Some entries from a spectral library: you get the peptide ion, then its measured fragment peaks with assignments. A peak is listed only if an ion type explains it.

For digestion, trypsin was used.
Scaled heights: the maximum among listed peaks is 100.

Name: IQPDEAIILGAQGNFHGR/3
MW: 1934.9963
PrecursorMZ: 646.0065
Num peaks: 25
110.071 3 H immonium
120.080 3 F immonium
199.181 16 internal-II-28
227.176 13 internal-II
232.140 6 y2
242.150 31 b2
316.114 8 internal-DEA
342.132 22 internal-PDE
369.197 5 y3
413.167 49 internal-PDEA
498.256 19 y4-18
526.250 39 internal-PDEAI
630.304 4 y5
636.306 6 b6-18
639.336 23 internal-PDEAII
687.332 24 y6
767.393 7 b7
815.391 17 y7
886.425 16 y8
926.423 7 y9-17
943.449 100 y9
1056.533 75 y10
1169.619 58 y11
1282.694 12 y12
1694.855 24 y16
Match confidence: 99%

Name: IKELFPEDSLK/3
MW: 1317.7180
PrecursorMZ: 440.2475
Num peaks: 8
102.055 24 E immonium
120.081 100 F immonium
147.113 32 y1
371.229 12 b3
462.256 19 y4
573.285 11 y5-18
591.297 19 y5
688.350 71 y6
Match confidence: 98%